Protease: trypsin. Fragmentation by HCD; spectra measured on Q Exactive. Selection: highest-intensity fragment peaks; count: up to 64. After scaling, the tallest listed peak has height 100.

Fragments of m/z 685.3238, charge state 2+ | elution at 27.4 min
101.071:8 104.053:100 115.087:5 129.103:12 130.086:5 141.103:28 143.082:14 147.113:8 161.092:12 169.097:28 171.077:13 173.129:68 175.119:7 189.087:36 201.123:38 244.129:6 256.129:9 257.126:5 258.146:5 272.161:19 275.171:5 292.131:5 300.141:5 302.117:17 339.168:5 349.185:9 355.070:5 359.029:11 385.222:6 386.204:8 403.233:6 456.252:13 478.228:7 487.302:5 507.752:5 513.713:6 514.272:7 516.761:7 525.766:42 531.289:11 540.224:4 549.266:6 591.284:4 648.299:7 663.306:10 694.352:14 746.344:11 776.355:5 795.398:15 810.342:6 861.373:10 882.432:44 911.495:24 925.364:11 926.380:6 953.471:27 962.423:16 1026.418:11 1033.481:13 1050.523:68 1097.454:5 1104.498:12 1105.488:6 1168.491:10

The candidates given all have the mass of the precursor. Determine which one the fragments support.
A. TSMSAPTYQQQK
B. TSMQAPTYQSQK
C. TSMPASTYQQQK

Selected: C, TSMPASTYQQQK. Matched fragment ions of the b and y series: 10 for A, 6 for B and 12 for C.

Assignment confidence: secure, 99%
Ions assigned: y1 at 147.113, y2 at 275.171, y3 at 403.233, y4 at 531.289, y5 at 694.352, y6 at 795.398, y7 at 882.432, y8 at 953.471, y9 at 1050.523, y9(2+) at 525.766, y10(2+) at 591.284, b2 at 189.087, y1-18 at 129.103, y1-17 at 130.086, y2-17 at 258.146, y3-18 at 385.222, y3-17 at 386.204, y9-18(2+) at 516.761, b2-18 at 171.077, b3-18 at 302.117, a2 at 161.092, a3 at 292.131, internal PA-28 at 141.103, internal PA at 169.097, internal PAS at 256.129, internal QQ at 257.126, internal PASTYQ at 648.299, imm Q at 101.071, imm M at 104.053